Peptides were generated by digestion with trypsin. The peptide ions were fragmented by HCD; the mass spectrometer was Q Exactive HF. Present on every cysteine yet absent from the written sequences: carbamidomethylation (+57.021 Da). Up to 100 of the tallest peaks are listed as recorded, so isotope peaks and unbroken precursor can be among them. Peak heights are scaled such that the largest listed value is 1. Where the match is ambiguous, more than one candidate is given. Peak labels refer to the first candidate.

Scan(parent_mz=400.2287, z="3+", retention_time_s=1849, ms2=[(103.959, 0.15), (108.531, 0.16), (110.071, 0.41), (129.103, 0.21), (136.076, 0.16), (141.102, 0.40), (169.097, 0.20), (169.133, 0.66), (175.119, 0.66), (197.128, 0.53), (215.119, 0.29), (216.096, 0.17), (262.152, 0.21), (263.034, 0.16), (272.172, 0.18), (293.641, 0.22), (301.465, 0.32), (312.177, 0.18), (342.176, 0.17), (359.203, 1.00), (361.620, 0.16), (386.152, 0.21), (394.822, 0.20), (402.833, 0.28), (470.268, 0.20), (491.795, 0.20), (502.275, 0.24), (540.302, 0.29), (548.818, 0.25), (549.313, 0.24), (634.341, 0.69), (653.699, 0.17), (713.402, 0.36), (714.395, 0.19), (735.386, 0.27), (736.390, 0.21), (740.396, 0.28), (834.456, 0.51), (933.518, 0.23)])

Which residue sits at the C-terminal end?
R (arginine).

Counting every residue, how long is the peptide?
11 residues in total.

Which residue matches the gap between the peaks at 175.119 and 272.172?
The residue mass of proline (P) is 97.053, which matches the gap of 97.053.

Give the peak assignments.
y1 +R = 175.119 | y2 +P = 272.172 | y5 +PHQ = 634.341 | y6 +T = 735.386 | y7 +V = 834.456 | y8 +V = 933.518 | b2 +AP = 169.097 | a2 = 141.102 | imm. H = 110.071 | y6 isotope = 736.390

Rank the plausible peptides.
APPVVTPHQPR
Certainty: 0.99

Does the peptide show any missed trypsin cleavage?
Missed cleavages: none.

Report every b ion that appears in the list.
b2.

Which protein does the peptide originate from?
Lipase maturation factor (LMF2, A0A8D0P5L5), residues 570 to 580; the same sequence is also encoded elsewhere (other genes: 1).